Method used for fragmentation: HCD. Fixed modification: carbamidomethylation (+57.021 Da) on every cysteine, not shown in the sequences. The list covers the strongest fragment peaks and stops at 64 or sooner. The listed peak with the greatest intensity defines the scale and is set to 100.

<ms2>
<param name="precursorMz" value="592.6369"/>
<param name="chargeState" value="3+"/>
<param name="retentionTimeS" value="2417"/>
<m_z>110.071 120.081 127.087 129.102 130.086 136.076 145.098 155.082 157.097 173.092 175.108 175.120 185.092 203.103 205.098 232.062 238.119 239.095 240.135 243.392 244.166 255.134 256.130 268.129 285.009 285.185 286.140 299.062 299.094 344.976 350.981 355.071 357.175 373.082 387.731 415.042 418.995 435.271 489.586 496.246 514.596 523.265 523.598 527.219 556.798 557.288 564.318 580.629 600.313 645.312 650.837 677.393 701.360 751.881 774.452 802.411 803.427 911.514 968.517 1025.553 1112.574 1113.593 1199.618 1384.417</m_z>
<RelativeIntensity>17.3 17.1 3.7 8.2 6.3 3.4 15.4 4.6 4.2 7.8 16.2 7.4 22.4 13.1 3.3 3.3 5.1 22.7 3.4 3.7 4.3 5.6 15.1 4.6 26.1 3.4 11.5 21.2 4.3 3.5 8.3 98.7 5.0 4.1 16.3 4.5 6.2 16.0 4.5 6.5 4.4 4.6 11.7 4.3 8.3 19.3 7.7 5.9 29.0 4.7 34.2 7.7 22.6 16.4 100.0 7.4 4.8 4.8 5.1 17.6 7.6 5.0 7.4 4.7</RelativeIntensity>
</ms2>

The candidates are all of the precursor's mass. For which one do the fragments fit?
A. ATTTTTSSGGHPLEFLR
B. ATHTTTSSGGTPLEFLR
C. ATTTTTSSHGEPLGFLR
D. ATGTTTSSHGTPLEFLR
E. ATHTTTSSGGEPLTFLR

A, i.e. ATTTTTSSGGHPLEFLR. How many b and y ions does each candidate match? 18 for A, 8 for B, 12 for C, 8 for D and 4 for E.

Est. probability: 99%
Peak annotations:
175.120  y1+ +R
435.271  y3+ +FL
564.318  y4+ +E
677.393  y5+ +L
774.452  y6+ +P
387.731  y6++
911.514  y7+ +H
968.517  y8+ +G
1025.553  y9+ +G
1112.574  y10+ +S
556.798  y10++
1199.618  y11+ +S
600.313  y11++
650.837  y12++ +T
701.360  y13++ +T
751.881  y14++ +T
802.411  y15++ +T
173.092  b2+ +AT
155.082  b2-H2O+
256.130  b3-H2O+
357.175  b4-H2O+
145.098  a2+
175.108  int(TT-CO)
185.092  int(TT-H2O)
203.103  int(TT)
110.071  imm H
120.081  imm F